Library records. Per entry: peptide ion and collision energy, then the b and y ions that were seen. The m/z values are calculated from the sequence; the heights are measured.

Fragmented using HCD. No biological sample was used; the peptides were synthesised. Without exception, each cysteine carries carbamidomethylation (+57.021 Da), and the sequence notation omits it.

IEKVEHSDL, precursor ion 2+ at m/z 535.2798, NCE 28
(132.102) 90 y1
(243.134) 549 b2
(247.129) 130 y2
(334.161) 120 y3
(368.703) 60 b6++
(371.229) 60 b3
(412.219) 160 b7++
(414.217) 490 y7++
(469.733) 959 b8++
(470.297) 80 b4
(471.220) 230 y4
(478.738) 599 y8++
(599.340) 60 b5
(600.262) 180 y5
(699.331) 410 y6
(736.399) 200 b6
(823.431) 100 b7
(827.426) 999 y7
(938.458) 190 b8
(956.468) 490 y8

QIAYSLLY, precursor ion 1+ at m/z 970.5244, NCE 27
(242.150) 809 b2
(313.187) 789 b3
(476.250) 589 b4
(563.282) 529 b5
(658.345) 939 y5
(676.366) 999 b6
(789.451) 769 b7

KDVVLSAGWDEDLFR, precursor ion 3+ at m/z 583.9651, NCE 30
(175.119) 150 y1
(244.129) 60 b2
(321.695) 30 b6++
(322.187) 230 y2
(343.198) 100 b3
(357.213) 40 b7++
(385.724) 30 b8++
(397.688) 30 y6++
(435.271) 260 y3
(442.266) 210 b4
(478.764) 20 b9++
(490.727) 100 y7++
(519.238) 20 y8++
(550.298) 420 y4
(554.757) 20 y9++
(555.350) 270 b5
(598.273) 10 y10++
(642.382) 170 b6
(679.341) 490 y5
(713.419) 160 b7
(770.441) 420 b8
(794.368) 999 y6
(956.520) 50 b9
(980.447) 140 y7
(1037.469) 170 y8
(1071.547) 40 b10
(1108.506) 20 y9
(1195.538) 20 y10
(1315.616) 10 b12